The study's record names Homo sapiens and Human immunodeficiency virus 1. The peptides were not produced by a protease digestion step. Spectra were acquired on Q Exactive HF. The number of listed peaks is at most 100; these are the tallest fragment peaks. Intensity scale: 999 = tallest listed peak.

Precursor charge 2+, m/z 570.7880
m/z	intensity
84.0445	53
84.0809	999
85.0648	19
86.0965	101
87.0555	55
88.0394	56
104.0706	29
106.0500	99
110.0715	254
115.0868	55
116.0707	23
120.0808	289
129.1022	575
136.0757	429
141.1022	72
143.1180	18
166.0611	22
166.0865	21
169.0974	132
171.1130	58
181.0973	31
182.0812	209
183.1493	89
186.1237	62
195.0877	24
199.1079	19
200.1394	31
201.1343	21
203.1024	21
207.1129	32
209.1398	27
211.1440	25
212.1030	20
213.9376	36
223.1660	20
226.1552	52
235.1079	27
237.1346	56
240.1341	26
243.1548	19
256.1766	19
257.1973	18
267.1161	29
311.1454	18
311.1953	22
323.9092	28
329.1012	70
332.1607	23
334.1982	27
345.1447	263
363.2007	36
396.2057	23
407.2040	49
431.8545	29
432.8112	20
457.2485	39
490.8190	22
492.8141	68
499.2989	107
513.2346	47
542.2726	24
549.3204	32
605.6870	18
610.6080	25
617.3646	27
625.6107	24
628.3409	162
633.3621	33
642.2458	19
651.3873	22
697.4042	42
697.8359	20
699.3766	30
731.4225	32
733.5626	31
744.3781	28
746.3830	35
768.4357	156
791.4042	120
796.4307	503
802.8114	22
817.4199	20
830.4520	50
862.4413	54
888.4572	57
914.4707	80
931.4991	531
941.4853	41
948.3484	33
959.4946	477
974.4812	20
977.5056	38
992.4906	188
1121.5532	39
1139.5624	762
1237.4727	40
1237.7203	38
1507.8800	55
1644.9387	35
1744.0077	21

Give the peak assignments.
182.0812 = y1 +Y; 345.1447 = y2 +Y; 513.2346 = y4 +PA; 256.1766 = b2 +RV; 499.2989 = b4 +KD; 628.3409 = b5 +E; 363.2007 = b6++ +P; 796.4307 = b7 +A; 959.4946 = b8 +Y; 941.4853 = b8-H2O; 768.4357 = a7; 931.4991 = a8; 332.1607 = int. PAY; 84.0445 = immonium E-H2O; 84.0809 = immonium K-NH3; 88.0394 = immonium D; 136.0757 = immonium Y

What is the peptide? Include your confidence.
RVKDEPAYY - firm